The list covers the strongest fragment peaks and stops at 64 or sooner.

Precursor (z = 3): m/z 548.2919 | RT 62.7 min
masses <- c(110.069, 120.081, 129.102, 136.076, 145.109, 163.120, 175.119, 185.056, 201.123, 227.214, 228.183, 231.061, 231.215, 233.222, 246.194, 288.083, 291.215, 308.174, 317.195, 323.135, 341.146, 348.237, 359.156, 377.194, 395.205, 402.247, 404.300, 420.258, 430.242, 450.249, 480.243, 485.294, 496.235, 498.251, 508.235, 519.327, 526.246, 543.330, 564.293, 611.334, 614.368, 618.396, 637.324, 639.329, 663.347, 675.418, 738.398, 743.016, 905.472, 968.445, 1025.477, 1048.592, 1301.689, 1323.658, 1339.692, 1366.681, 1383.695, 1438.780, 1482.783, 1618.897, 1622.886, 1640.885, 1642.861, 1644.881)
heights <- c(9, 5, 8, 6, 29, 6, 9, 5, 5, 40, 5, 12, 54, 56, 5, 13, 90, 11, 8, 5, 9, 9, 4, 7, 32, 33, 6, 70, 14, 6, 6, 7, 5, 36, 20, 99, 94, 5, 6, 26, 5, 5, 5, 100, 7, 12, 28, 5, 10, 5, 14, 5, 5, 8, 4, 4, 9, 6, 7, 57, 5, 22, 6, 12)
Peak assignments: 136.08 = Y immonium, 145.11 = tag ion, 231.06 = internal N(+0.98)D, 288.08 = internal N(+0.98)DG, 291.22 = y1, 308.17 = b1, 377.19 = b2-H2O, 395.21 = b2, 402.25 = y2-H2O, 420.26 = y2, 498.25 = a3, 508.24 = b3-H2O, 519.33 = y3, 526.25 = b3, 611.33 = a4, 618.40 = y4, 639.33 = b4, 675.42 = y5, 738.40 = b5, 905.47 = y7, 968.45 = b7, 1025.48 = b8, 1642.86 = prec
What it could be:
  (+144.10)-YSMLVN(+0.98)DGVVEK(+144.10), high, 95%
Monoisotopic mass: 1641.8527 Da

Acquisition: Species: Neisseria gonorrhoeae. The sample: material: cells; medium: GC agar; time: 20 h growth; extract: whole-cell lysate, tryptic peptides; itraq channels: reference strain ATCC 49226 (114) and three cephalosporin-resistant clinical isolates (115, 116, 117). Cleavage enzyme: trypsin. Instrument used: Q Exactive.